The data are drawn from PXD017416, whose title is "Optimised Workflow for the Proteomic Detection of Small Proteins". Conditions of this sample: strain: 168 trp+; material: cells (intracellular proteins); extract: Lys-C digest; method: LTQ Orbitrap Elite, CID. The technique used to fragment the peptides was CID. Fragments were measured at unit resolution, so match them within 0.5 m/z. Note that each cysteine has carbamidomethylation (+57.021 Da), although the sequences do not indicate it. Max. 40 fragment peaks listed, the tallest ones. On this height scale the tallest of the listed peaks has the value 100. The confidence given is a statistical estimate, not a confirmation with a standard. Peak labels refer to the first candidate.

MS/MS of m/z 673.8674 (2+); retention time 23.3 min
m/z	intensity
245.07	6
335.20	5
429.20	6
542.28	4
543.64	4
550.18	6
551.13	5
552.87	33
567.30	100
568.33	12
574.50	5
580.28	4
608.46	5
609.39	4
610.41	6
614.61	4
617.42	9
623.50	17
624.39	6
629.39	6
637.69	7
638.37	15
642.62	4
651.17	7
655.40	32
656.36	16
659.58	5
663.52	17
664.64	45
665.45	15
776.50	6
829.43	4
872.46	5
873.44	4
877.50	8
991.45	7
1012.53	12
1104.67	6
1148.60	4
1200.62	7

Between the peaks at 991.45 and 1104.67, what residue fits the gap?
The residue mass of leucine or isoleucine (L/I) is 113.08, which matches the gap of 113.22.

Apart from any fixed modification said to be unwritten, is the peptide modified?
No modification to report.

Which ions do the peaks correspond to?
mz,ion
335.20,y3
663.52,y6
776.50,y7
877.50,y8
991.45,y9
1104.67,y10
552.87,y10^2
617.42,y11^2
1012.53,b9
1200.62,b11
664.64,precursor-18^2

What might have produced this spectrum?
IELNTLGRDTSK
Conf.: 99%

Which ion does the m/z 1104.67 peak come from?
m/z 1104.67, ion y10, the last 10 residues (LNTLGRDTSK), charge 1+.

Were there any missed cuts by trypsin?
1 left uncut: after R8.